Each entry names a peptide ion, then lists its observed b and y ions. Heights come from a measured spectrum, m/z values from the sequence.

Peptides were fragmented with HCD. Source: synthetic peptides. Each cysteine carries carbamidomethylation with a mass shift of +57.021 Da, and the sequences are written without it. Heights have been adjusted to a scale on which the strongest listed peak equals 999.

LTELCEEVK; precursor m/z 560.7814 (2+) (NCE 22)
```text
147.1128/108 [y1]
215.1390/625 [b2]
246.1812/79 [y2]
332.6522/17 [y5^2]
344.1816/145 [b3]
375.2238/34 [y3]
453.7155/91 [y7^2]
457.2657/79 [b4]
504.2393/228 [y8^2]
617.2963/17 [b5]
664.2971/319 [y5]
746.3389/12 [b6]
777.3811/366 [y6]
875.3815/31 [b7]
906.4237/999 [y7]
974.4500/38 [b8]
1007.4714/286 [y8]
```

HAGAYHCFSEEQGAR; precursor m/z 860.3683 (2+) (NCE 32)
```text
175.1190/297 [y1]
209.1033/867 [b2]
337.1619/517 [b4]
500.2252/407 [b5]
560.2787/263 [y5]
610.7593/329 [y10^2]
756.3203/939 [y13^2]
776.3533/292 [y7]
791.8388/727 [y14^2]
923.4218/325 [y8]
1083.4524/676 [y9]
1220.5114/999 [y10]
1383.5746/229 [y11]
1511.6332/413 [y13]
```

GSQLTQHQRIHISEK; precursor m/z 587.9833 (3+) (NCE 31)
```text
145.0608/94 [b2]
147.1128/200 [y1]
273.1194/140 [b3]
276.1554/30 [y2]
363.1874/190 [y3]
386.2034/22 [b4]
441.7614/27 [y7^2]
476.2715/86 [y4]
487.2511/20 [b5]
505.7907/100 [y8^2]
518.7678/29 [b9^2]
574.3202/215 [y9^2]
575.3098/27 [b10^2]
613.3304/61 [y5]
638.3495/175 [y10^2]
643.8392/91 [b11^2]
688.8733/962 [y11^2]
700.3813/32 [b12^2]
743.8973/20 [b13^2]
745.4153/999 [y12^2]
752.3686/23 [b7]
808.4186/122 [b14^2]
809.4446/298 [y13^2]
```

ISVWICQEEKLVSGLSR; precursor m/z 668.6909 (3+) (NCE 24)
```text
175.1190/13 [y1]
201.1234/236 [b2]
260.1479/5 [y5^2]
262.1510/16 [y2]
300.1918/46 [b3]
309.6821/6 [y6^2]
375.2350/21 [y3]
430.2716/25 [y8^2]
432.2565/127 [y4]
486.2711/109 [b4]
494.7929/19 [y9^2]
519.2885/444 [y5]
559.3142/15 [y10^2]
599.3552/50 [b5]
618.3569/146 [y6]
623.3435/38 [y11^2]
637.3159/80 [b10^2]
693.8579/73 [b11^2]
703.3588/418 [y12^2]
731.4410/48 [y7]
743.3922/36 [b12^2]
759.3858/10 [b6]
759.9009/587 [y13^2]
786.9081/19 [b13^2]
815.4189/7 [b14^2]
852.9406/999 [y14^2]
859.5359/17 [y8]
887.4444/12 [b7]
902.4747/423 [y15^2]
945.9907/440 [y16^2]
988.5786/11 [y9]
1016.4870/9 [b8]
1145.5295/17 [b9]
1245.6797/6 [y11]
1273.6245/25 [b10]
1386.7086/14 [b11]
1405.7104/10 [y12]
```

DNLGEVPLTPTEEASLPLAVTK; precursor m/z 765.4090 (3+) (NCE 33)
```text
147.1128/84 [y1]
230.0771/999 [b2]
248.1605/86 [y2]
314.7050/33 [y6^2]
343.1612/203 [b3]
347.2289/56 [y3]
400.1827/92 [b4]
418.2660/78 [y4]
529.2253/167 [b5]
531.3501/22 [y5]
628.2937/81 [b6]
628.4028/467 [y6]
678.3745/73 [y13^2]
728.8983/32 [y14^2]
741.4869/60 [y7]
828.5189/140 [y8]
833.9667/29 [y16^2]
899.5560/130 [y9]
939.4782/44 [b9]
1028.5986/90 [y10]
1157.6412/109 [y11]
1258.6890/65 [y12]
1355.7417/174 [y13]
1456.7893/31 [y14]
```

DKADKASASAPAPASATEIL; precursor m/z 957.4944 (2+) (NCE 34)
```text
132.1019/98 [y1]
244.1292/144 [b2]
245.1860/236 [y2]
315.1663/166 [b3]
430.1932/196 [b4]
473.2354/134 [b10^2]
521.7618/70 [b11^2]
558.2882/188 [b5]
605.8068/116 [b13^2]
629.3253/220 [b6]
641.3253/155 [b14^2]
684.8413/98 [b15^2]
716.3574/117 [b7]
720.3599/59 [b16^2]
770.8837/50 [b17^2]
787.3945/248 [b8]
801.4352/151 [y8]
835.4050/71 [b18^2]
874.4265/213 [b9]
945.4636/780 [b10]
969.5251/98 [y10]
1042.5164/120 [b11]
1113.5535/999 [b12]
1210.6062/37 [b13]
1281.6433/103 [b14]
1368.6754/45 [b15]
1439.7125/50 [b16]
1669.8027/50 [b18]
```

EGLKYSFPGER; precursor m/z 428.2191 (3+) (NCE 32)
```text
175.1190/174 [y1]
181.0951/8 [y3^2]
187.0713/23 [b2]
229.6215/419 [y4^2]
303.1557/4 [y5^2]
304.1616/33 [y2]
361.1830/403 [y3]
413.2107/2 [b7^2]
428.2504/12 [b4]
458.2358/999 [y4]
577.3036/4 [y10^2]
591.3137/8 [b5]
605.3042/23 [y5]
678.3457/45 [b6]
692.3362/15 [y6]
825.4141/6 [b7]
855.3995/16 [y7]
```

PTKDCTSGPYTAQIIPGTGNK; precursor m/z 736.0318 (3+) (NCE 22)
```text
147.1128/16 [y1]
199.1077/19 [b2]
287.1532/47 [y6^2]
318.1772/20 [y3]
327.2027/62 [b3]
343.6952/27 [y7^2]
442.2296/20 [b4]
464.2665/79 [y9^2]
472.7108/14 [b9^2]
476.2463/34 [y5]
499.7851/28 [y10^2]
554.2424/89 [b10^2]
573.2991/999 [y6]
602.2603/25 [b5]
604.7662/105 [b11^2]
640.2848/176 [b12^2]
680.3670/66 [y13^2]
686.3832/497 [y7]
703.3079/62 [b6]
704.3141/411 [b13^2]
708.8777/33 [y14^2]
760.8561/481 [b14^2]
790.3400/53 [b7]
799.4672/343 [y8]
817.3981/334 [b15^2]
847.3615/61 [b8]
927.5258/261 [y9]
998.5629/107 [y10]
1004.4938/25 [y19^2]
1099.6106/50 [y11]
1107.4775/55 [b10]
1208.5253/23 [b11]
1279.5624/43 [b12]
1407.6208/17 [b13]
```

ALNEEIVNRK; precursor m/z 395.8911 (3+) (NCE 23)
```text
147.1128/13 [y1]
185.1284/108 [b2]
258.6663/11 [y4^2]
299.1714/10 [b3]
315.2083/11 [y5^2]
379.7296/36 [y6^2]
417.2568/48 [y3]
444.2509/80 [y7^2]
501.2724/999 [y8^2]
516.3253/103 [y4]
557.2566/6 [b5]
557.8144/234 [y9^2]
629.4093/79 [y5]
758.4519/95 [y6]
887.4945/13 [y7]
```

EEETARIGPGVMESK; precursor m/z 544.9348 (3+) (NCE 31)
```text
147.1128/253 [y1]
234.1448/450 [y2]
247.6176/19 [y4^2]
259.0925/130 [b2]
297.1518/43 [y5^2]
363.1874/118 [y3]
374.1889/415 [y7^2]
402.6996/78 [y8^2]
415.2061/19 [b7^2]
459.2417/35 [y9^2]
494.2279/317 [y4]
537.2922/273 [y10^2]
570.2882/17 [b11^2]
572.8108/678 [y11^2]
593.2963/90 [y5]
623.3347/999 [y12^2]
650.3178/327 [y6]
687.8559/837 [y13^2]
747.3705/344 [y7]
752.3772/88 [y14^2]
804.3920/231 [y8]
829.4050/24 [b7]
886.4265/28 [b8]
917.4761/63 [y9]
```